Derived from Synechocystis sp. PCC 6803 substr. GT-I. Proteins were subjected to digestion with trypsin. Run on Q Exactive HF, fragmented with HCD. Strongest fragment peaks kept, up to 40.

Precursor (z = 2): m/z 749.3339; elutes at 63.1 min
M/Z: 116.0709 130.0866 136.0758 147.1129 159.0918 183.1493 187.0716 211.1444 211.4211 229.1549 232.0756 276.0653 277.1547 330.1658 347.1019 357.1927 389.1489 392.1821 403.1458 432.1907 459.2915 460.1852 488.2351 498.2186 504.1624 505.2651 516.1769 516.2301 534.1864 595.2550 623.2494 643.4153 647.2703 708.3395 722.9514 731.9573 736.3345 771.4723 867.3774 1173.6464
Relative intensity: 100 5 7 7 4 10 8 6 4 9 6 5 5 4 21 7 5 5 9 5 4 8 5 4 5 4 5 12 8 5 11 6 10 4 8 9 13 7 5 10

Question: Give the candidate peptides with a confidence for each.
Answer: AC[Carbamidomethyl]DLYLMGETDLP (firm, 99%)

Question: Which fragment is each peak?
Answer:
116.07	y1
229.15	y2
232.08	b2
347.10	b3
460.19	b4
623.25	b5
736.33	b6
867.38	b7
211.14	y2-H2O
432.19	a4
595.26	a5
708.34	a6
187.07	internal GE
276.07	internal C[Carbamidomethyl]D
277.15	internal LY
330.17	internal TDL
389.15	internal C[Carbamidomethyl]DL
392.18	internal DLY
403.15	internal GETD
505.27	internal DLYL
136.08	Imm-Y

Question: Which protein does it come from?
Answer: NADH-glutamate synthase small subunit (gltD, P72762), residues 482 to 494.

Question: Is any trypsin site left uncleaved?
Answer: None were missed.

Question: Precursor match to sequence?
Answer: The error is +0.4 ppm, given a calculated m/z of 749.3336.

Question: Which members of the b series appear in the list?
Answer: b2, b3, b4, b5, b6 and b7.